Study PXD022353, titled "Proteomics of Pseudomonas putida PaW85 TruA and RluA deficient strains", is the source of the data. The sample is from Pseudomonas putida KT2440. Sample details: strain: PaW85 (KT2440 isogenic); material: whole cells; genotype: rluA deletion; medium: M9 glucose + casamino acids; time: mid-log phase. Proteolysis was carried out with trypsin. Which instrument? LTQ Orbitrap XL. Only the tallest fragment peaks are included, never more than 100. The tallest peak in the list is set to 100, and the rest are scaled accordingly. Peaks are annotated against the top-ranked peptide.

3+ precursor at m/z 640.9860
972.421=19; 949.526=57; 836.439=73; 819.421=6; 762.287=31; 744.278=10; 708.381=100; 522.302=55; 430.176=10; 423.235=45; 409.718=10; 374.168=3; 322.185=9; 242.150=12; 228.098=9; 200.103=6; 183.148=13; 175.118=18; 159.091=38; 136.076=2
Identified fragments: y1 +R = 175.118; y2 +F = 322.185; y3 +T = 423.235; y4 +V = 522.302; y5 +W = 708.381; y6 +Q = 836.439; y7 +L = 949.526; b4 = 374.168; b8 = 762.287; b10 +PI = 972.421; y6-17 = 819.421; y6-18(2+) = 409.718; b3-18 = 228.098; b8-18 = 744.278; int LQ = 242.150; immonium W = 159.091
Proposed sequence: TSGQGSEDPILQWVTFR
Match confidence: moderate, 75%
Could also be: SSAQGSEDPILQWVTFR (very low, 15%)
Another sequence also explains some of the peaks.
Neutral mass: 1919.936 Da